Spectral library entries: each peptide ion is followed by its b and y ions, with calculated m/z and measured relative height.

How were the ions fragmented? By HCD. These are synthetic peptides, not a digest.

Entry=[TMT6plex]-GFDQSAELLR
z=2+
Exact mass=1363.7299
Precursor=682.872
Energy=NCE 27
MZ;Abund;Annotation
175.119;65;y1
287.192;9;b1
288.203;6;y2
401.287;34;y3
434.260;8;b2
530.330;1;y4
539.780;3;y9^2
549.287;100;b3
601.367;5;y5
677.346;9;b4
688.399;8;y6
764.378;6;b5
816.457;58;y7
835.415;7;b6
931.484;5;y8
964.457;32;b7
1077.541;16;b8
1078.553;11;y9
1190.625;16;b9

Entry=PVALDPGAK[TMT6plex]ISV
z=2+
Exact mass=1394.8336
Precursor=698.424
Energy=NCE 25
MZ;Abund;Annotation
197.128;17;b2
268.166;30;b3
381.250;19;b4
450.789;16;y7^2
496.277;78;b5
508.303;4;y8^2
539.827;9;b9^2
593.329;1;b6
596.369;17;b10^2
600.363;6;y10^2
639.885;25;b11^2
649.898;1;y11^2
675.460;4;y4
721.388;2;b8
746.497;2;y5
803.519;5;y6
900.572;100;y7
1015.599;28;y8
1128.683;9;y9
1199.720;12;y10

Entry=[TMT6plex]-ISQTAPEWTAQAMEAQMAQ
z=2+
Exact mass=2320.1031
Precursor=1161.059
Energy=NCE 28
MZ;Abund;Annotation
147.076;13;y1
218.114;11;y2
343.254;12;b1
349.154;13;y3
477.213;10;y4
548.250;12;y5
558.345;7;b3
659.393;17;b4
730.430;100;b5
879.370;8;y8
956.525;20;b7
1142.604;27;b8
1243.652;18;b9
1314.689;24;b10
1442.748;27;b11
1513.785;16;b12
1644.825;7;b13

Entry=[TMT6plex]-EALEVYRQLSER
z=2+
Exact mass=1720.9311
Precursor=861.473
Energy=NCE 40
MZ;Abund;Annotation
175.119;100;y1
304.162;6;y2
359.213;62;b1
391.194;9;y3
430.250;51;b2
504.278;10;y4
525.788;7;y8^2
543.334;33;b3
545.808;9;b7^2
609.838;5;b8^2
632.336;17;y5
672.377;73;b4
682.370;26;y11^2
709.896;5;b10^2
771.445;58;b5
774.417;17;b11^2
788.437;4;y6
934.508;26;b6
1050.569;6;y8
1090.609;12;b7
1218.668;3;b8
1363.733;8;y11

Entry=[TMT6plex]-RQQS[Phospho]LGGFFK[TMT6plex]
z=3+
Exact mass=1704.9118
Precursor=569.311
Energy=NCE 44
MZ;Abund;Annotation
193.639;8;b1^2
257.669;20;b2^2
321.698;12;b3^2
376.276;100;y1
386.271;21;b1
514.330;12;b2
523.344;55;y2
642.388;5;b3
670.413;12;y3
727.434;24;y4
784.456;28;y5
897.540;4;y6

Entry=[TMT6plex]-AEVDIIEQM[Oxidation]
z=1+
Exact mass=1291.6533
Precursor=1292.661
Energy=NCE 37
MZ;Abund;Annotation
301.207;7;b1
430.250;21;b2
529.318;7;b3
644.345;100;b4
757.429;28;b5
870.513;12;b6
999.556;10;b7
1127.615;1;b8

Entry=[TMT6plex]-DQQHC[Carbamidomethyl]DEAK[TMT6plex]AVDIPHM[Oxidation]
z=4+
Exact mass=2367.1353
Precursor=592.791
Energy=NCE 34
MZ;Abund;Annotation
166.053;27;y1
257.128;13;y4^2
303.112;31;y2
345.197;33;b1
369.690;33;b4^2
400.165;35;y3
449.706;16;b5^2
473.256;18;b2
507.219;22;b6^2
513.249;4;y4
524.261;33;b9^3
544.264;5;y12^3
547.940;35;b10^3
571.740;11;b7^2
580.963;16;b11^3
601.314;44;b3
607.259;4;b8^2
619.305;100;b12^3
657.000;15;b13^3
689.351;2;b14^3
738.373;9;b4
815.892;2;y12^2

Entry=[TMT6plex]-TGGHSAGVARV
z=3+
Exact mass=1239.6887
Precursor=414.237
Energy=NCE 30
MZ;Abund;Annotation
274.187;1;y2
291.664;77;b4^2
331.218;1;b1
335.180;47;b5^2
345.224;11;y3
370.698;8;b6^2
388.239;4;b2
398.725;3;y8^2
399.209;13;b7^2
444.293;5;y4
445.261;100;b3
448.743;3;b8^2
484.262;2;b9^2
501.314;59;y5
572.352;44;y6
582.320;11;b4
659.383;49;y7

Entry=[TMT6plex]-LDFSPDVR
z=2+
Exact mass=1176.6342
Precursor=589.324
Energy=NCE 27
MZ;Abund;Annotation
175.119;5;y1
274.187;100;y2
343.254;3;b1
458.281;9;b2
605.350;2;b3
692.382;6;b4
720.367;5;y6
835.394;2;y7
904.461;65;b6
1003.530;1;b7

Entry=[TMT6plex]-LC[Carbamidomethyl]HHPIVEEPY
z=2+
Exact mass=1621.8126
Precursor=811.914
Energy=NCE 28
MZ;Abund;Annotation
182.081;4;y1
279.134;37;y2
343.254;1;b1
408.177;2;y3
437.731;6;b5^2
494.273;24;b6^2
503.285;2;b2
537.219;1;y4
543.808;27;b7^2
608.329;30;b8^2
636.288;1;y5
640.344;11;b3
672.850;100;b9^2
721.377;9;b10^2
777.403;35;b4
846.424;7;y7
983.483;2;y8
987.540;6;b6
1086.608;5;b7
1215.651;6;b8
1344.693;15;b9

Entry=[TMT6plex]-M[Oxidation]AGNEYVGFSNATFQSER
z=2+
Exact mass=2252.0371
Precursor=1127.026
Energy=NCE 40
MZ;Abund;Annotation
175.119;100;y1
304.162;21;y2
377.206;23;b1
391.194;22;y3
448.243;4;b2
519.252;13;y4
619.307;7;b4
666.321;25;y5
748.350;15;b5
767.368;15;y6
838.405;20;y7
911.413;10;b6
952.448;18;y8
1010.481;4;b7
1039.480;13;y9
1067.503;5;b8
1186.549;9;y10
1243.570;34;y11
1342.639;15;y12
1505.702;12;y13
1876.846;7;y17

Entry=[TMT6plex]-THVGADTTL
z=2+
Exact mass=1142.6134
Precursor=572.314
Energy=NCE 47
MZ;Abund;Annotation
132.102;6;y1
233.150;7;y2
312.687;39;b4^2
331.218;29;b1
348.206;6;b5^2
405.719;14;b6^2
468.277;100;b2
567.345;9;b3
624.367;8;b4
695.404;2;b5
810.431;5;b6

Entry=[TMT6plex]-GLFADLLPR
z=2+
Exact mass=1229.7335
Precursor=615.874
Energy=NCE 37
MZ;Abund;Annotation
175.119;10;y1
272.172;19;y2
287.192;9;b1
385.256;4;y3
400.276;11;b2
498.340;87;y4
547.344;10;b3
613.367;3;y5
618.381;8;b4
684.404;4;y6
733.408;100;b5
831.472;8;y7
846.492;35;b6
944.556;4;y8
959.576;19;b7

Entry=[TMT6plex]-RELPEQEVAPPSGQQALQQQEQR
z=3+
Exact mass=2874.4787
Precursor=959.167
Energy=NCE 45
MZ;Abund;Annotation
175.119;23;y1
193.639;2;b1^2
258.161;7;b2^2
303.178;34;y2
314.703;5;b3^2
363.229;8;b4^2
386.271;17;b1
427.750;39;b5^2
432.220;6;y3
491.780;62;b6^2
515.314;19;b2
556.301;100;b7^2
560.279;11;y4
605.835;18;b8^2
628.398;13;b3
641.354;5;b9^2
688.337;15;y5
689.880;1;b10^2
725.451;1;b4
749.374;1;y13^2
797.900;3;y14^2
816.396;20;y6
854.493;34;b5
929.480;25;y7
938.492;3;b15^2
982.552;21;b6
1000.517;30;y8
1094.582;20;b18^2
1111.594;63;b7
1128.576;17;y9
1210.663;15;b8
1256.634;4;y10
1281.700;9;b9
1313.656;11;y11
1400.688;13;y12
1497.740;17;y13
1594.793;8;y14
1665.830;1;y15